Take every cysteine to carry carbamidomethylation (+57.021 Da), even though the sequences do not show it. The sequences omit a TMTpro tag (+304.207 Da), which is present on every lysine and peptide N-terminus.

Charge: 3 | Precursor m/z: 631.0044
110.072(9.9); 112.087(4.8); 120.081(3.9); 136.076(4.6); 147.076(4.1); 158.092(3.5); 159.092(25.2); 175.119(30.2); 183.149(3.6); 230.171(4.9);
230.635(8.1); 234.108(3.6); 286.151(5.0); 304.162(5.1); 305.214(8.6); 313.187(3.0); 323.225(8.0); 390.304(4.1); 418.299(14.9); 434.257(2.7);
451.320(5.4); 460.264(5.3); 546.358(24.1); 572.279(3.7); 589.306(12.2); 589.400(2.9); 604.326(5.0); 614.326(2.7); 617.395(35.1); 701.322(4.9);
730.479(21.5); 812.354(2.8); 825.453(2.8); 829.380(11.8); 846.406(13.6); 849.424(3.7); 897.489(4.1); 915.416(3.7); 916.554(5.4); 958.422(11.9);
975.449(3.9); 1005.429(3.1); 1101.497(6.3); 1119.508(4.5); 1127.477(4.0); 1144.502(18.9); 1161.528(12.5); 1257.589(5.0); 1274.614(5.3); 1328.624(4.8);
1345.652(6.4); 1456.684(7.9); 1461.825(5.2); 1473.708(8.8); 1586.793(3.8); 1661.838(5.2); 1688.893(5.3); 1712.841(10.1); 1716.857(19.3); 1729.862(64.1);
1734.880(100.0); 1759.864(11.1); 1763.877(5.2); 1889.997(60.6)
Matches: {"LQAIWEQEERER": "99%"}
Error: -0.3 ppm
Explained intensity: 47%
Species: Python bivittatus
Precursor neutral mass: 1889.991 Da
What each peak is:
110.072(9.9) ?; 112.087(4.8) Imm-R-NH3; 120.081(3.9) ?; 136.076(4.6) ?; 147.076(4.1) ?; 158.092(3.5) y1-NH3; 159.092(25.2) Imm-W; 175.119(30.2) y1; 183.149(3.6) ?; 230.171(4.9) ?;
230.635(8.1) y3²⁺; 234.108(3.6) ?; 286.151(5.0) y2-H2O; 304.162(5.1) y2; 305.214(8.6) whole tag; 313.187(3.0) internal QAI; 323.225(8.0) ?; 390.304(4.1) a1; 418.299(14.9) b1; 434.257(2.7) ?;
451.320(5.4) ?; 460.264(5.3) y3; 546.358(24.1) b2; 572.279(3.7) y4-NH3; 589.306(12.2) y4; 589.400(2.9) a3; 604.326(5.0) ?; 614.326(2.7) ?; 617.395(35.1) b3; 701.322(4.9) y5-NH3;
730.479(21.5) b4; 812.354(2.8) ?; 825.453(2.8) ?; 829.380(11.8) y6-NH3; 846.406(13.6) y6; 849.424(3.7) ?; 897.489(4.1) ?; 915.416(3.7) ?; 916.554(5.4) b5; 958.422(11.9) y7-NH3;
975.449(3.9) y7; 1005.429(3.1) ?; 1101.497(6.3) ?; 1119.508(4.5) ?; 1127.477(4.0) ?; 1144.502(18.9) y8-NH3; 1161.528(12.5) y8; 1257.589(5.0) y9-NH3; 1274.614(5.3) y9; 1328.624(4.8) y10-NH3;
1345.652(6.4) y10; 1456.684(7.9) y11-NH3; 1461.825(5.2) ?; 1473.708(8.8) y11; 1586.793(3.8) ?; 1661.838(5.2) ?; 1688.893(5.3) ?; 1712.841(10.1) ?; 1716.857(19.3) ?; 1729.862(64.1) ?;
1734.880(100.0) ?; 1759.864(11.1) ?; 1763.877(5.2) ?; 1889.997(60.6) ?

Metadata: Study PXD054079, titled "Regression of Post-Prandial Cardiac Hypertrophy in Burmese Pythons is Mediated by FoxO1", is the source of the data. Sample source (organism): Python bivittatus. Recorded for this sample: material: heart ventricle tissue; mixed: pooled feeding timepoints (TMT multiplex). Digestion: trypsin. Recorded on Q Exactive HF-X. Peaks come from MaxQuant's processed lists, in which most multiply charged fragments are given as 1+.